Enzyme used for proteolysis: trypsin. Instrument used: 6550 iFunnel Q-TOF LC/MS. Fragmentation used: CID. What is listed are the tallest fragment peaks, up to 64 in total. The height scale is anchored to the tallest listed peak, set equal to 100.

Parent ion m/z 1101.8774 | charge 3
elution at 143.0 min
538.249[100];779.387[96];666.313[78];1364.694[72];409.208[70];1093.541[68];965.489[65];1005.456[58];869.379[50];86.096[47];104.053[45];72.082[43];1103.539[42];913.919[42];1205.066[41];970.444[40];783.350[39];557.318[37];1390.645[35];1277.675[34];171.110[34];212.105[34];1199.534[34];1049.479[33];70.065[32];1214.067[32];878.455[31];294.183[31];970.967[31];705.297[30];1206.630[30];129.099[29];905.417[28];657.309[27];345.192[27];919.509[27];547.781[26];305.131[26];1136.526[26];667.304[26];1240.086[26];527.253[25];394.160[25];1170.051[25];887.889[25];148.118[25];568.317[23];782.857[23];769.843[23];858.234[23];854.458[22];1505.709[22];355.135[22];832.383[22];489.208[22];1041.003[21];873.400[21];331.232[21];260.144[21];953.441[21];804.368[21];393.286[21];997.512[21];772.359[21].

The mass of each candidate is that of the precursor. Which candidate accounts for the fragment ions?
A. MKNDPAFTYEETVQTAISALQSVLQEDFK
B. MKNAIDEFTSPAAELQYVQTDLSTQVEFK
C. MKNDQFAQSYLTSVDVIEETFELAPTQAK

Option A. b and y ions matched in the spectrum: 21 for A, 4 for B and 3 for C.

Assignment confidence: 99%
What each peak is: {"70.065": "immonium P", "72.082": "immonium V", "86.096": "immonium L/I", "104.053": "immonium M", "260.144": "b2", "294.183": "y2", "394.160": "internal-TYE", "409.208": "y3", "489.208": "b4", "538.249": "y4", "657.309": "b6", "666.313": "y5", "705.297": "b12-H2O++", "779.387": "y6", "804.368": "b7", "869.379": "b15-H2O++", "878.455": "y7", "905.417": "b8", "913.919": "b16++", "965.489": "y8", "970.444": "b17++", "1005.456": "b18-NH3++", "1049.479": "b19++", "1093.541": "y9", "1170.051": "b21++", "1205.066": "b22-NH3++", "1206.630": "y10", "1277.675": "y11", "1364.694": "y12", "1505.709": "b27++"}